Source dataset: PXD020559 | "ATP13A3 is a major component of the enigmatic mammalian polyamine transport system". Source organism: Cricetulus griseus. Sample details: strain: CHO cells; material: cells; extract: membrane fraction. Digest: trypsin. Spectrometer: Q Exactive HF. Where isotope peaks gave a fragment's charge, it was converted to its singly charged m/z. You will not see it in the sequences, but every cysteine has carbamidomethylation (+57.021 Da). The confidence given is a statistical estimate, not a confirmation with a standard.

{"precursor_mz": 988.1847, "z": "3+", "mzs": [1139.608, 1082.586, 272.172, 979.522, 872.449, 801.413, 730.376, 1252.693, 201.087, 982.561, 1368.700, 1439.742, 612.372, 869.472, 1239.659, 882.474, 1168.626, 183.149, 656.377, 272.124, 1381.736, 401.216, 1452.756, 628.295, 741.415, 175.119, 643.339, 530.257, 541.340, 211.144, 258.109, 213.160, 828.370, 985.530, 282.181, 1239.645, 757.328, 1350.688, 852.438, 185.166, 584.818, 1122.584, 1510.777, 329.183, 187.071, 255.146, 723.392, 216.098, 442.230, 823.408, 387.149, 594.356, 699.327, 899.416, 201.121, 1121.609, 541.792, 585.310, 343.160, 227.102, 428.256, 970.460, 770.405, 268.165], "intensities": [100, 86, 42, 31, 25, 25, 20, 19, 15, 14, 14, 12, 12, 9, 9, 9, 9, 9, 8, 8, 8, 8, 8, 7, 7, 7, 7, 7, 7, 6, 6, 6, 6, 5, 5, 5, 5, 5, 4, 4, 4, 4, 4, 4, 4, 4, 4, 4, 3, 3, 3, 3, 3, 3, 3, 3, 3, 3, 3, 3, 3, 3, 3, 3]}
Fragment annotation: 175.12 = y1+ +R; 272.17 = y2+ +P; 401.22 = y3+ +E; 530.26 = y4+ +E; 643.34 = y5+ +L; 730.38 = y6+ +S; 801.41 = y7+ +A; 872.45 = y8+ +A; 985.53 = y9+ +L; 1082.59 = y10+ +P; 541.79 = y10++; 1139.61 = y11+ +G; 1252.69 = y12+ +L; 1381.74 = y13+ +E; 213.16 = b2+ +VL; 541.34 = b5+ +SQL; 612.37 = b6+ +A; 741.42 = b7+ +E; 869.47 = b8+ +Q; 982.56 = b9+ +L; 1168.63 = b11+ +GE; 1239.66 = b12+ +A; 1368.70 = b13+ +E; 1439.74 = b14+ +A; 1510.78 = b15+ +A; 255.15 = y2-NH3+; 1122.58 = y11-NH3+; 282.18 = b3-H2O+; 594.36 = b6-H2O+; 1350.69 = b13-H2O+; 185.17 = a2+; 183.15 = internal PL-CO; 187.07 = internal GE; 201.09 = internal AE; 211.14 = internal PL; 216.10 = internal SQ; 227.10 = internal EP; 258.11 = internal EQ; 268.17 = internal LGP; 272.12 = internal AEA; 329.18 = internal LSQ; 343.16 = internal AEAA; 387.15 = internal GEAE; 442.23 = internal QLAE
Interpretation: VLSQLAEQLGEAEAAAELGPLAASLEEPR
Confidence: 0.99
Modifications: none
Formula: C128H212N34O46
Share of listed intensity explained: 82%
Bond coverage: 24 of 28
Observed mass: 2961.532 Da
Residues whose order the peaks leave open: V1-L2, S3-L5, G10-E11